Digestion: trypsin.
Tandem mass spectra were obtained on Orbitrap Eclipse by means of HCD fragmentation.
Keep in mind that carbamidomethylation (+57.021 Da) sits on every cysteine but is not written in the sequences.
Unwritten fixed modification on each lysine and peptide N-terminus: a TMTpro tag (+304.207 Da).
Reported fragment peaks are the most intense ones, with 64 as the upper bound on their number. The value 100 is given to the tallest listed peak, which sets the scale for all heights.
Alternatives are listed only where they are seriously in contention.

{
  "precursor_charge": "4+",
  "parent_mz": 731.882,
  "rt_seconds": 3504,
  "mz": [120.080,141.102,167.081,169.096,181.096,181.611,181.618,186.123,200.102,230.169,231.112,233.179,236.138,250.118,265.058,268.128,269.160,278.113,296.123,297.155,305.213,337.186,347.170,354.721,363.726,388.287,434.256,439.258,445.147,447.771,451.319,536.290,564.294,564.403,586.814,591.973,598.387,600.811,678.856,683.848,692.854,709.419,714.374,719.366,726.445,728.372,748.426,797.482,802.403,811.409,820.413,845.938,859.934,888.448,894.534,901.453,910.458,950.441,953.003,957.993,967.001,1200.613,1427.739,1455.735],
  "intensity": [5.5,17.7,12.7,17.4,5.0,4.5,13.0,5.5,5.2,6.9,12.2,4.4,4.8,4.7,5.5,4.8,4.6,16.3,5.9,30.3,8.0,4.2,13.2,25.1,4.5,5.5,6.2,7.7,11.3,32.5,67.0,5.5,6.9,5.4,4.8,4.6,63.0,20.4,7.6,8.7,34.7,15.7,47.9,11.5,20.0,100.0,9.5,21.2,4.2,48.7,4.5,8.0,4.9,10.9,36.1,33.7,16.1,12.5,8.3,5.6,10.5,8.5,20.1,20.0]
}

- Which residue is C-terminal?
  Residue: lysine (K).

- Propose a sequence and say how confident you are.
  1) EASRPPEEPSAPS[+79.9663]PTLPAQFK: 0.95

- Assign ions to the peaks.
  [(120.080, "imm(F)"), (141.102, "int AP-CO"), (169.096, "int AP"), (200.102, "int AQ"), (265.058, "int PS[+79.9663]"), (297.155, "int PAQ"), (305.213, "cleaved tag"), (347.170, "int AQF"), (363.726, "y3 2+"), (434.256, "b1"), (439.258, "y5-NH3 2+"), (447.771, "y5 2+"), (451.319, "y1"), (536.290, "b7 2+"), (598.387, "y2"), (600.811, "b8 2+"), (683.848, "b10-H2O 2+"), (692.854, "b10 2+"), (709.419, "y3-NH3"), (719.366, "b11-H2O 2+"), (726.445, "y3"), (728.372, "b11 2+"), (748.426, "b4"), (797.482, "y4"), (811.409, "b13-H3PO4 2+"), (859.934, "b14-H3PO4 2+"), (894.534, "y5"), (910.458, "b15-H3PO4 2+"), (950.441, "b15-H2O 2+"), (967.001, "b16-H3PO4 2+"), (1200.613, "b8"), (1427.739, "a11"), (1455.735, "b11")]

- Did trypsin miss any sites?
  Count: 0.

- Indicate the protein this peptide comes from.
  Negative elongation factor A (NELFA, Q9H3P2), residues 351 to 371.